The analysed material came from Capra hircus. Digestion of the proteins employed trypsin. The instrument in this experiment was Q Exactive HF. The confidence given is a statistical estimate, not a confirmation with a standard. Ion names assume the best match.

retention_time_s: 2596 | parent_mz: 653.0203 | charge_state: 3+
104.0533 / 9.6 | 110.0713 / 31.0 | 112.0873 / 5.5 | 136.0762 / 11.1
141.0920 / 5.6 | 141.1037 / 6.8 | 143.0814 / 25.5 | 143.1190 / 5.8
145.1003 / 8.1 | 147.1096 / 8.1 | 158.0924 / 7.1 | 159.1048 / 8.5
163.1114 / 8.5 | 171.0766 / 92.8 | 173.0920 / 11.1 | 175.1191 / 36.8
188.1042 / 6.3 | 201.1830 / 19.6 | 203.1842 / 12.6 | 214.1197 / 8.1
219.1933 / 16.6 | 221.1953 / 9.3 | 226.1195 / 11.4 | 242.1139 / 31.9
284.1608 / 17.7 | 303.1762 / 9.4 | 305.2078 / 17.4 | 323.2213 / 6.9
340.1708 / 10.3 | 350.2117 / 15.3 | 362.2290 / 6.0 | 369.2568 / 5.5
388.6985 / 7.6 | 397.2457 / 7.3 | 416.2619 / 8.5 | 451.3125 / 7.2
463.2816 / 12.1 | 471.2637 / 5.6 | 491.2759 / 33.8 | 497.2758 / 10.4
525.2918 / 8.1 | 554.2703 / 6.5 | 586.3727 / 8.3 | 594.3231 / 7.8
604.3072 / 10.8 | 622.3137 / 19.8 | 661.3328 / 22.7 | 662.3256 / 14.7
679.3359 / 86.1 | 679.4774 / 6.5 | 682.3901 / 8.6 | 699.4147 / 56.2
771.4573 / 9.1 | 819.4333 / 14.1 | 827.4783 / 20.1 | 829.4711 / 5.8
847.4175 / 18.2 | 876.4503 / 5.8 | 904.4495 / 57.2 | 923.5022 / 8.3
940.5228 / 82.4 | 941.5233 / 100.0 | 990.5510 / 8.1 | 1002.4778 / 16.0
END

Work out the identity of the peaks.
175.1191: y1 +R
303.1762: y3 +GA
416.2619: y4 +L
586.3727: y6 +GL
699.4147: y7 +P(+15.99)
350.2117: y7++
827.4783: y9 +GA
940.5228: y10 +P(+15.99)
362.2290: b1 +(+304.21)-G
491.2759: b2 +E
622.3137: b3 +M
679.3359: b4 +G
847.4175: b6 +PA
904.4495: b7 +G
158.0924: y1-NH3
682.3901: y7-NH3
923.5022: y10-NH3
604.3072: b3-H2O
661.3328: b4-H2O
463.2816: a2
594.3231: a3
819.4333: a6
876.4503: a7
143.0814: int. P(+15.99)G-CO
171.0766: int. P(+15.99)G
226.1195: int. GPA
242.1139: int. P(+15.99)GA
284.1608: int. GIP(+15.99)
397.2457: int. P(+15.99)GLL
104.0533: immonium M
112.0873: immonium R-NH3

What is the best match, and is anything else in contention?
(+304.21)-GEMGPAGIP(+15.99)GAP(+15.99)GLLGAR
Confidence: 90%

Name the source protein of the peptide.
Collagen type III alpha 1 chain (A0A8C2PK95), residues 397 to 414 (shared; other genes: 1).

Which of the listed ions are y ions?
y1, y3, y4, y6, y7, y9 and y10.